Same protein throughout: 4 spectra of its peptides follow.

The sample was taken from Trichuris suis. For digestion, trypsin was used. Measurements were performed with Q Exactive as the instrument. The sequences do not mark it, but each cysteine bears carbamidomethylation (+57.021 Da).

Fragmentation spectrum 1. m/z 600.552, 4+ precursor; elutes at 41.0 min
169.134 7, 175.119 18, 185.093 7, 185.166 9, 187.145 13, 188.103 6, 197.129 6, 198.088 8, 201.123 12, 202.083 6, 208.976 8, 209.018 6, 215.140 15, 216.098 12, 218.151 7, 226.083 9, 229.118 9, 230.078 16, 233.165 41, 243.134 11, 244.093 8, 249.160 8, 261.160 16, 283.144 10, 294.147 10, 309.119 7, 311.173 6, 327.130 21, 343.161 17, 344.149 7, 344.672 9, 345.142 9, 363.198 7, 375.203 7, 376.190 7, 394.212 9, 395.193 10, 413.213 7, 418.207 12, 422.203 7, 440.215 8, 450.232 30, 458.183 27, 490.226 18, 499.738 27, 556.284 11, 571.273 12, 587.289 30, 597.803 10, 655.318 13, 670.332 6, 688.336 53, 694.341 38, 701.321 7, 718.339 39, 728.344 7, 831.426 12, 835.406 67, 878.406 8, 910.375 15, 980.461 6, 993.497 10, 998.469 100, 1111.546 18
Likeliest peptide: FINDLDIIENTIYFTHSSTR (very strong, 99%)
Peak identities: y1 (175.119); y3 (363.198); y4 (450.232); y5 (587.289); y5(2+) (294.147); y6 (688.336); y6(2+) (344.672); y7 (835.406); y7(2+) (418.207); y8 (998.469); y8(2+) (499.738); y9 (1111.546); y9(2+) (556.284); y12(2+) (728.344); b2 (261.160); b3 (375.203); b4 (490.226); b6 (718.339); b7 (831.426); y6-18 (670.332); y8-18 (980.461); y10-18(2+) (597.803); y11-17(2+) (655.318); b6-17 (701.321); a2 (233.165); internal-TI-28 (187.145); internal-NT-28 (188.103); internal-TI-18 (197.129); internal-NT-18 (198.088); internal-DL-28 (201.123); internal-ND-28 (202.083); internal-TI (215.140); internal-NT (216.098); internal-EN-18 (226.083); internal-DL (229.118); internal-ND (230.078); internal-IE (243.134); internal-EN (244.093); internal-ENT-18 (327.130); internal-IND (343.161); internal-ENT (345.142)

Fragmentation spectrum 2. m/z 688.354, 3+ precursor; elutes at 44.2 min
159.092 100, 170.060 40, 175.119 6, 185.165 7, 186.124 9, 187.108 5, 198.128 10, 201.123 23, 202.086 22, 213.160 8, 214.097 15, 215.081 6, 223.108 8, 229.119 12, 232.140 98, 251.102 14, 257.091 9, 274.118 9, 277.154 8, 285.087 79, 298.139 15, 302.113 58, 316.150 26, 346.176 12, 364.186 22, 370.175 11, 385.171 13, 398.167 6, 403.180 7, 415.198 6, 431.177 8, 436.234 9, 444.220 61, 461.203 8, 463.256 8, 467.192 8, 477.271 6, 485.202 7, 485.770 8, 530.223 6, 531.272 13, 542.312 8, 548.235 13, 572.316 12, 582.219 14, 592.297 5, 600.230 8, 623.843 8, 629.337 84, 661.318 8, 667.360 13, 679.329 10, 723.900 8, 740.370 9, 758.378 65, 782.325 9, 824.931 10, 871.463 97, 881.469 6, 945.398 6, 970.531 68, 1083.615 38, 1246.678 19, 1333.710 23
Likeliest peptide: WDLSDLSYLVLEGKPDGR (very strong, 99%)
Peak identities: y1 (175.119); y2 (232.140); y4 (444.220); y5 (572.316); y6 (629.337); y7 (758.378); y8 (871.463); y8(2+) (436.234); y9 (970.531); y9(2+) (485.770); y10 (1083.615); y10(2+) (542.312); y11 (1246.678); y11(2+) (623.843); y12 (1333.710); y12(2+) (667.360); y13(2+) (723.900); y15(2+) (824.931); y16(2+) (881.469); b2 (302.113); b3 (415.198); y4-17(2+) (214.097); y7-18 (740.370); a2 (274.118); internal-LV-28 (185.165); internal-GK (186.124); internal-LS (201.123); internal-LV (213.160); internal-SY-28 (223.108); internal-DL (229.119); internal-SY (251.102); internal-YL (277.154); internal-DLS-18 (298.139); internal-DLS (316.150); internal-LSY-18 (346.176); internal-LSY (364.186); internal-SDLS (403.180); internal-DLSD (431.177); internal-SYLV (463.256); internal-LSYL (477.271); W immonium (159.092)

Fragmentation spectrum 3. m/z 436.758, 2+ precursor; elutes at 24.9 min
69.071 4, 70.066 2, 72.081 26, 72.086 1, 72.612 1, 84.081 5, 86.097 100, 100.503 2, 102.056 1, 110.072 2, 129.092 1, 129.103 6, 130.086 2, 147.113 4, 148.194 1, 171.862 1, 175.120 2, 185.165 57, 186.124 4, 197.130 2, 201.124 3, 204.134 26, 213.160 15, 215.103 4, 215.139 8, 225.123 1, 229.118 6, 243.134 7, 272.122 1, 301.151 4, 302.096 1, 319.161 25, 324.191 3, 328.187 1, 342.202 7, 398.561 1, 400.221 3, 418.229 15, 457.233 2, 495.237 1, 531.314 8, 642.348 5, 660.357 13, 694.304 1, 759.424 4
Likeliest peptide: IVEIVDGK (very strong, 99%)
Peak identities: y1 (147.113); y2 (204.134); y3 (319.161); y4 (418.229); y5 (531.314); y6 (660.357); y7 (759.424); b2 (213.160); b3 (342.202); y1-18 (129.103); y1-17 (130.086); y2-18 (186.124); y3-18 (301.151); y4-18 (400.221); y6-18 (642.348); b3-18 (324.191); a2 (185.165); internal-VE-28 (201.124); internal-VD (215.103); internal-EI-28 (215.139); internal-EI-18 (225.123); internal-VE (229.118); internal-EI (243.134); internal-VDG (272.122); internal-IVD (328.187); internal-EIVD (457.233); V immonium (72.081); K-17 immonium (84.081); L/I immonium (86.097); E immonium (102.056)

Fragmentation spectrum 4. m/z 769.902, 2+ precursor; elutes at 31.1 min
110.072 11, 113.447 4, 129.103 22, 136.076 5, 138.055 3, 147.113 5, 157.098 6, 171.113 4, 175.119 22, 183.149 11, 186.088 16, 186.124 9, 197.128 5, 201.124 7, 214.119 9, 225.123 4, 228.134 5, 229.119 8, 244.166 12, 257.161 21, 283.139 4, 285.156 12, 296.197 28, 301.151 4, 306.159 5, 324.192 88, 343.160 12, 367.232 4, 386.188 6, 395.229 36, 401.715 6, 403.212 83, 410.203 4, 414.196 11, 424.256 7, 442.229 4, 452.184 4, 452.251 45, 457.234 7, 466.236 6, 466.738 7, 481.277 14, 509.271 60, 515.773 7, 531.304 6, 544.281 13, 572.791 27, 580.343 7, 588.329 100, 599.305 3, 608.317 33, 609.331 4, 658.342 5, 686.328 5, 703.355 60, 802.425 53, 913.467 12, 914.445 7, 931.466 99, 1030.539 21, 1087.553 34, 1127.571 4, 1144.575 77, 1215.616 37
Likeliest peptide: (pyro)-QLVAGGVEVDGKPMR (very strong, 99%)
Peak identities: y1 (175.119); y2 (306.159); y3 (403.212); y4 (531.304); y5 (588.329); y6 (703.355); y7 (802.425); y7(2+) (401.715); y8 (931.466); y8(2+) (466.236); y9 (1030.539); y9(2+) (515.773); y10 (1087.553); y10(2+) (544.281); y11 (1144.575); y11(2+) (572.791); y12 (1215.616); y12(2+) (608.317); b2 (225.123); b3 (324.192); b4 (395.229); b5 (452.251); b6 (509.271); y3-17 (386.188); y6-17 (686.328); y8-17 (914.445); y8-18(2+) (457.234); y12-18(2+) (599.305); a2 (197.128); a3 (296.197); a4 (367.232); a5 (424.256); a6 (481.277); internal-GV-28 (129.103); internal-GV (157.098); internal-VA (171.113); internal-AGG (186.088); internal-GK (186.124); internal-VE-28 (201.124); internal-GGV (214.119); internal-VAG (228.134); internal-VE (229.119); internal-VAGG (285.156); internal-DGK (301.151); internal-GGVE (343.160); y8(2+) 13C (466.738)

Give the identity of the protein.
Strictosidine synthase conserved region domain-containing protein (M513_07435, A0A085NCC8).

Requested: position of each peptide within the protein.
IVEIVDGK (122-129), QLVAGGVEVDGKPMR (185-199), FINDLDIIENTIYFTHSSTR (200-219), WDLSDLSYLVLEGKPDGR (220-237).

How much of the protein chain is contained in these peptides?
9% (61 of 660 residues).